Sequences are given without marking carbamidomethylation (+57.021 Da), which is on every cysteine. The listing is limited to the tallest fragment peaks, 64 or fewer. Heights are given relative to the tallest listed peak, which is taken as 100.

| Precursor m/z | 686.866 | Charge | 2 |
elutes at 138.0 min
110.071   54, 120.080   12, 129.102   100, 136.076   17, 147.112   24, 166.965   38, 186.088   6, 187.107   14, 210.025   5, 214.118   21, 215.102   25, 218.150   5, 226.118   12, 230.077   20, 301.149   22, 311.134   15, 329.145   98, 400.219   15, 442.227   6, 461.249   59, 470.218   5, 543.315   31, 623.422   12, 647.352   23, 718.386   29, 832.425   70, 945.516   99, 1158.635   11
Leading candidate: VDGGVLNASVWQK
Certainty: 99%
Lower-ranked matches: none found
Modified residues: none
Cleavages seen: 8 of 12
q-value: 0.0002
From protein: Phosphonate transport system-binding protein (ptxB, Q88PM6)
Species: Pseudomonas putida
Order not fixed by the main ion series: V1-D2, S9-V10, W11-Q12
Matched peaks:
| m/z | ion |
|---|---|
| 129.102 | y1-H2O |
| 147.112 | y1 |
| 186.088 | internal NA |
| 187.107 | a2 |
| 214.118 | internal GGV |
| 215.102 | b2 |
| 230.077 | internal DGG |
| 301.149 | a4 |
| 311.134 | b4-H2O |
| 329.145 | b4 |
| 461.249 | y3 |
| 647.352 | y5 |
| 718.386 | y6 |
| 832.425 | y7 |
| 945.516 | y8 |
| 1158.635 | y11 |

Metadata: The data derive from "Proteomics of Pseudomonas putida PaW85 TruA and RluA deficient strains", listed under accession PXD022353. The sample was prepared from Pseudomonas putida KT2440. Enzymatic digestion was performed using trypsin. The measurements were made on LTQ Orbitrap XL.